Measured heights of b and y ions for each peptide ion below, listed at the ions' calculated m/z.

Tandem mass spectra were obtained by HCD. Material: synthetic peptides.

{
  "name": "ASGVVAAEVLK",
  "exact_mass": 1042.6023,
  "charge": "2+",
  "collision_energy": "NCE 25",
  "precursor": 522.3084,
  "ms2": [[147.113, 38, "y1"], [159.076, 178, "b2"], [216.098, 86, "b3"], [260.197, 37, "y2"], [315.166, 389, "b4"], [359.265, 27, "y3"], [365.229, 68, "y7^2"], [414.235, 112, "b5"], [414.763, 22, "y8^2"], [443.274, 14, "y9^2"], [485.272, 36, "b6"], [486.790, 32, "y10^2"], [488.308, 41, "y4"], [556.309, 7, "b7"], [559.345, 165, "y5"], [630.382, 558, "y6"], [685.352, 7, "b8"], [729.451, 999, "y7"], [784.420, 9, "b9"], [828.519, 56, "y8"], [885.540, 269, "y9"], [897.504, 5, "b10"], [972.572, 29, "y10"]]
}

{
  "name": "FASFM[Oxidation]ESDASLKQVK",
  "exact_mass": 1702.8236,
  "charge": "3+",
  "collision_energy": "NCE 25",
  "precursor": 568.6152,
  "ms2": [[147.113, 50, "y1"], [219.113, 342, "b2"], [246.181, 13, "y2"], [306.145, 79, "b3"], [351.729, 16, "y6^2"], [374.240, 18, "y3"], [387.248, 74, "y7^2"], [488.277, 33, "y9^2"], [502.335, 24, "y4"], [552.798, 81, "y10^2"], [626.316, 236, "y11^2"], [699.850, 214, "y12^2"], [743.366, 999, "y13^2"], [778.885, 265, "y14^2"], [975.547, 23, "y9"], [1104.589, 20, "y10"]]
}

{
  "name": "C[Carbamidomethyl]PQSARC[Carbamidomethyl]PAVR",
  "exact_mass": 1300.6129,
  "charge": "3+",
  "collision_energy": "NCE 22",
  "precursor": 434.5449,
  "ms2": [[175.119, 37, "y1"], [221.642, 46, "y4^2"], [258.091, 90, "b2"], [274.187, 17, "y2"], [301.658, 11, "y5^2"], [345.224, 25, "y3"], [350.663, 42, "b6^2"], [379.708, 137, "y6^2"], [386.149, 96, "b3"], [415.227, 282, "y7^2"], [430.679, 87, "b7^2"], [442.277, 203, "y4"], [458.743, 952, "y8^2"], [473.181, 21, "b4"], [522.772, 999, "y9^2"], [544.218, 52, "b5"], [564.258, 27, "b10^2"], [571.298, 960, "y10^2"], [602.308, 53, "y5"]]
}

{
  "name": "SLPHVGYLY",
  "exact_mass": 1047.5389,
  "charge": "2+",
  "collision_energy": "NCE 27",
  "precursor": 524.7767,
  "ms2": [[182.081, 999, "y1"], [201.123, 213, "b2"], [295.165, 156, "y2"], [296.166, 18, "b6^2"], [298.176, 3, "b3"], [377.698, 25, "b7^2"], [424.719, 46, "y7^2"], [434.240, 24, "b8^2"], [435.235, 35, "b4"], [458.229, 4, "y3"], [481.261, 3, "y8^2"], [515.250, 3, "y4"], [534.303, 61, "b5"], [591.325, 36, "b6"], [614.318, 16, "y5"], [751.377, 10, "y6"], [754.388, 277, "b7"], [848.430, 378, "y7"], [867.472, 277, "b8"], [961.514, 1, "y8"]]
}

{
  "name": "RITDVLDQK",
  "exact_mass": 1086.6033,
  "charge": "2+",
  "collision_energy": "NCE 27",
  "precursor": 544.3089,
  "ms2": [[147.113, 116, "y1"], [270.192, 7, "b2"], [275.171, 370, "y2"], [349.713, 14, "b6^2"], [371.240, 13, "b3"], [390.198, 74, "y3"], [407.227, 14, "b7^2"], [486.267, 195, "b4"], [503.282, 23, "y4"], [585.336, 140, "b5"], [602.351, 111, "y5"], [698.420, 204, "b6"], [813.446, 999, "b7"], [818.425, 9, "y7"], [931.509, 15, "y8"], [941.505, 193, "b8"]]
}